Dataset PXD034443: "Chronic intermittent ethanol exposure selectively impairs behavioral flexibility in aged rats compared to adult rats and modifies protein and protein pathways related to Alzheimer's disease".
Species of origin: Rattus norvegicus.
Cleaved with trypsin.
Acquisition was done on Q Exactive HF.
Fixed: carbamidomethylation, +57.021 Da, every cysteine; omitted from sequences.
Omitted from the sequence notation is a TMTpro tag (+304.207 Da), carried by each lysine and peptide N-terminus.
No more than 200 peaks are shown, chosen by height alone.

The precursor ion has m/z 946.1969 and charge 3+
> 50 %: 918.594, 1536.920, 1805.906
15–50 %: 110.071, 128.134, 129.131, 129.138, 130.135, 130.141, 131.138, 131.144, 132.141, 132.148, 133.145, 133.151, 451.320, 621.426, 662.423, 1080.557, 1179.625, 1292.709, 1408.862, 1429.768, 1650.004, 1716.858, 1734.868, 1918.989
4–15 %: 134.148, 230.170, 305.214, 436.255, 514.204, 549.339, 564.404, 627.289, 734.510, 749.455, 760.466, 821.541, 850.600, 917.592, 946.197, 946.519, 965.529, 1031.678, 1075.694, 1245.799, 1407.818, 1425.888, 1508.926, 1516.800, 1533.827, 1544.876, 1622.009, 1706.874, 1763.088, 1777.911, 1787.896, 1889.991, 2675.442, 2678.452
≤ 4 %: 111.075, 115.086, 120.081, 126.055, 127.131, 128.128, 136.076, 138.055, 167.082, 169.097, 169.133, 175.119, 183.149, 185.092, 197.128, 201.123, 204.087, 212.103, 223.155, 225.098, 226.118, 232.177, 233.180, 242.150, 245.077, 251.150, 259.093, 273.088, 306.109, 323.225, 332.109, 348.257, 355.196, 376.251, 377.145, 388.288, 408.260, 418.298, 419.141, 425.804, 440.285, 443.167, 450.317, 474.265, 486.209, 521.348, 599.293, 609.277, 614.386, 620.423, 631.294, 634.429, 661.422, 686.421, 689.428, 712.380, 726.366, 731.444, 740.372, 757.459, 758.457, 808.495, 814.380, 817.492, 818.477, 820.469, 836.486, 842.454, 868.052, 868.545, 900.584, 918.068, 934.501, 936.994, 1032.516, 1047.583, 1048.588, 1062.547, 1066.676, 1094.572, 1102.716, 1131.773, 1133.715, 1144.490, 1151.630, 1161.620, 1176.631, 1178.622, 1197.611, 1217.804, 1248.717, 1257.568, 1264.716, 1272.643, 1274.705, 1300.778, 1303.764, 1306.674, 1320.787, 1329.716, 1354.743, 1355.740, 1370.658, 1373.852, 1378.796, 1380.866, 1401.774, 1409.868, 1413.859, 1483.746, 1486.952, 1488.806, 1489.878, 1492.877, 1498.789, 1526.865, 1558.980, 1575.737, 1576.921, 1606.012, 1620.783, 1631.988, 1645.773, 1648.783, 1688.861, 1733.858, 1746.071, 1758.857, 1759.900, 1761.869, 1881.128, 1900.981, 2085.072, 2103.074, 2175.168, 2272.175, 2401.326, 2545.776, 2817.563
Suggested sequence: MLISSEDVLHSW(+31.99)AIPSLGLK - 90%
PTMs: dioxidation on W12 | Molecular formula: C116[13C]14H212N26[15N]4O37S | Calculated mass: 2835.5701 Da | Backbone bonds with an ion: 19 of 19 | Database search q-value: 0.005 | Source protein: Cytochrome c oxidase subunit 2 (Mt-co2, Q5UAJ6) | Position in protein: 152-171 | Species: Rattus norvegicus | Observed mass: 2835.569 Da | Order taken from the database: none
Identified fragments: 451.320 (y(1)); 564.404 (y(2)); 621.426 (y(3)); 734.510 (y(4)); 821.541 (y(5)); 918.594 (y(6)); 1031.678 (y(7)); 1102.716 (y(8)); 1320.787 (y(9)); 1407.818 (y(10)); 1544.876 (y(11)); 2175.168 (y(17)); 2401.326 (y(19)); 436.255 (b(1)); 549.339 (b(2)); 662.423 (b(3)); 749.455 (b(4)); 836.486 (b(5)); 965.529 (b(6)); 1080.557 (b(7)); 1179.625 (b(8)); 1292.709 (b(9)); 1429.768 (b(10)); 1516.800 (b(11)); 1734.868 (b(12)); 1805.906 (b(13)); 1918.989 (b(14)); 2103.074 (b(16)); 900.584 (y(6)-H2O); 1303.764 (y(9)-NH3); 1526.865 (y(11)-H2O); 731.444 (b(4)-H2O); 818.477 (b(5)-H2O); 1062.547 (b(7)-H2O); 1161.620 (b(8)-H2O); 1274.705 (b(9)-H2O); 1498.789 (b(11)-H2O); 1716.858 (b(12)-H2O); 1787.896 (b(13)-H2O); 1900.981 (b(14)-H2O); 2085.072 (b(16)-H2O); 408.260 (a(1)); 521.348 (a(2)); 634.429 (a(3)); 808.495 (a(5)); 1151.630 (a(8)); 1264.716 (a(9)); 1401.774 (a(10)); 1488.806 (a(11)); 1706.874 (a(12)); 1777.911 (a(13)); 946.197 (prec³⁺); 167.082 (internal PS-H2O); 185.092 (internal PS); 201.123 (internal IS); 223.155 (internal LH-CO); 225.098 (internal HS); 245.077 (internal ED); 251.150 (internal LH); 306.109 (internal SW(+31.99)); 332.109 (internal SED); 355.196 (internal PSLG); 377.145 (internal SW(+31.99)A); 419.141 (internal SSED); 443.167 (internal HSW(+31.99)); 514.204 (internal HSW(+31.99)A); 110.071 (imm H); 305.214 (tag ion); 127.131 (reporter ion); 128.128 (reporter ion); 128.134 (reporter ion); 129.131 (reporter ion); 129.138 (reporter ion); 130.135 (reporter ion); 130.141 (reporter ion); 131.138 (reporter ion); 131.144 (reporter ion); 132.141 (reporter ion); 132.148 (reporter ion); 133.145 (reporter ion); 133.151 (reporter ion); 134.148 (reporter ion); 111.075 (imm H M+1)